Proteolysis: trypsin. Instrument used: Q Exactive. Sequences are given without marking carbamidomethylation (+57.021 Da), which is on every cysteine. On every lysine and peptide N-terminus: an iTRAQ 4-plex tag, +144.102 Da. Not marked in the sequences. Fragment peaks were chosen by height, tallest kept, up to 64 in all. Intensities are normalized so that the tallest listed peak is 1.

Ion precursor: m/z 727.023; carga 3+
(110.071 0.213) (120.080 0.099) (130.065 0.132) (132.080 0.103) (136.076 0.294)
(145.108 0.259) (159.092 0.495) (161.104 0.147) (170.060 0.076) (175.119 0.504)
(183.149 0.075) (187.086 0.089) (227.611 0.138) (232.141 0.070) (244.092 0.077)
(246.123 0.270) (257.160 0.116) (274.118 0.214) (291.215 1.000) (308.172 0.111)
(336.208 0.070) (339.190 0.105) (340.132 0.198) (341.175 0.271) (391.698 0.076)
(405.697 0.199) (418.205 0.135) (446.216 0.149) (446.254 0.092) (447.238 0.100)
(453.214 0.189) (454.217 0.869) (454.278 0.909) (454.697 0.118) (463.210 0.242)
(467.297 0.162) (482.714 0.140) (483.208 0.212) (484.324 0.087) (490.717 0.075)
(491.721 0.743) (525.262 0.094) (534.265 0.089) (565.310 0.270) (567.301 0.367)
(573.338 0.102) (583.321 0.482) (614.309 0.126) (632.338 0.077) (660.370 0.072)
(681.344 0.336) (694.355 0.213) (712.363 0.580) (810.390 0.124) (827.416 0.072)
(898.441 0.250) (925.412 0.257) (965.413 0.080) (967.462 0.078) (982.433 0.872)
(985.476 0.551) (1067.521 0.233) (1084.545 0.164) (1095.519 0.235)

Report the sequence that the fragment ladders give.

With a charge of 3+, the precursor at m/z 727.023 amounts to 2178.047 Da as a neutral molecule.

Take water plus a proton (19.018) as the start and read the y series from the C-terminus:
y1 291.215: +272.197 = K(+144.10)
y2 454.278: +163.063 = Y
y3 583.321: +129.043 = E
y4 712.363: +129.042 = E
y5 898.441: +186.078 = W
y6 985.476: +87.035 = S
y7 1084.545: +99.069 = V
Spacing between the final y ion and MH+: 1094.51 = an unresolved gap

b series, reading in from the N-terminus, initial value a proton (1.007):
b2 339.190: +338.183 = maybe G + H, after taking off the terminal +144.10; order not shown
b3 454.217: +115.027 = D
b4 567.301: +113.084 = L/I
b5 681.344: +114.043 = N
b6 810.390: +129.046 = E
b7 925.412: +115.022 = D
b8 982.433: +57.021 = G
b9 1095.519: +113.086 = L/I

From these steps alone: <gap 338.183>DLNEDGLVSWEEYK. Leu and Ile weigh the same, so both are written L.

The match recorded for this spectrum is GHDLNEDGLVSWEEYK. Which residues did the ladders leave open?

338.183: [iTRAQ4plex]-GH, 338.182 by calculation
Calculated mass 2178.047 Da; observed 2178.047 Da.

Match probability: 99%
Assigned peaks: y1 +K at 291.215, y2 +Y at 454.278, y3 +E at 583.321, y4 +E at 712.363, y5 +W at 898.441, y6 +S at 985.476, y7 +V at 1084.545, b2 +GH at 339.190, b3 +D at 454.217, b3 2+ at 227.611, b4 +L at 567.301, b5 +N at 681.344, b5 2+ at 341.175, b6 +E at 810.390, b6 2+ at 405.697, b7 +D at 925.412, b7 2+ at 463.210, b8 +G at 982.433, b8 2+ at 491.721, b9 +L at 1095.519, y3-H2O at 565.310, y4-H2O at 694.355, y6-H2O at 967.462, y7-NH3 at 1067.521, y7-NH3 2+ at 534.265, b7-NH3 2+ at 454.697, b8-NH3 at 965.413, b8-H2O 2+ at 482.714, b8-NH3 2+ at 483.208, int NE at 244.092, int SW-CO at 246.123, int SW at 274.118, imm. H at 110.071, imm. Y at 136.076, imm. W at 159.092, whole tag at 145.108